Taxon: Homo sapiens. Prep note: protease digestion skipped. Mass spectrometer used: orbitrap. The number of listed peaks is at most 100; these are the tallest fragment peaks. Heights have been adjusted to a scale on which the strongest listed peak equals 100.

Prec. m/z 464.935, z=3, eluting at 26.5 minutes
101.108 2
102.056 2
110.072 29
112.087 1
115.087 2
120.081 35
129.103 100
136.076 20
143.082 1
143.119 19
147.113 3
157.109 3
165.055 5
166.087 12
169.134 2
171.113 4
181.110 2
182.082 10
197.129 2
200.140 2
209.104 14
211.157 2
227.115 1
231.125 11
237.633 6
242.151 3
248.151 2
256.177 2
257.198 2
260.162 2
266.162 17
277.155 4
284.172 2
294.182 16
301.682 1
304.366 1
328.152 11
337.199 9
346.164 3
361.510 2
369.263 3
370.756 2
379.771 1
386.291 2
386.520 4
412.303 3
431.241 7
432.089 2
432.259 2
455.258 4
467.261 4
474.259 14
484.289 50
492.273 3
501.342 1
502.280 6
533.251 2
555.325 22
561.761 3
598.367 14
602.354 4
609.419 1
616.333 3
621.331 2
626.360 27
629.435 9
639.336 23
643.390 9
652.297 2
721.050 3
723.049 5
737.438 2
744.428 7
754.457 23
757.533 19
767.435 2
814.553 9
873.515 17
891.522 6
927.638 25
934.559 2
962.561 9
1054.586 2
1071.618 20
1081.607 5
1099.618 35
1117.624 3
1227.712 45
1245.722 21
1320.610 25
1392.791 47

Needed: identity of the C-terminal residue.
Phenylalanine (F).

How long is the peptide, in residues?
Its length is 12 residues.

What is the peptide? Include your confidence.
RVIDAAKHAHKF
Estimated probability: 0.99

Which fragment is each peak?
b4 at 484.289, prec at 1392.791, b11 at 1227.712, immonium F at 120.081, b10 at 1099.618, immonium H at 110.072, b6 at 626.360, y5 at 639.336, b7 at 754.457, b5 at 555.325, a10 at 1071.618, internal-KH at 266.162, b8-H2O at 873.515, y2 at 294.182, internal-HA at 209.104, internal-KHAH at 474.259, a6 at 598.367, y1 at 166.087, b9 at 962.561, internal-AKH at 337.199, y3 at 431.241, y4 at 502.280, b8 at 891.522, b10-H2O at 1081.607, y2-NH3 at 277.155, y8++ at 455.258, b4-NH3 at 467.261, internal-HAH at 346.164, b3 at 369.263, internal-AK at 200.140, b7-NH3 at 737.438, internal-HA-CO at 181.110, a9 at 934.559, y6 at 767.435, internal-AA-CO at 115.087, b2 at 256.177, immonium K at 101.108, internal-AA at 143.082, immonium R-NH3 at 112.087

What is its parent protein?
STING ER exit protein (STEEP1, Q9H5V9), residues 57 to 68.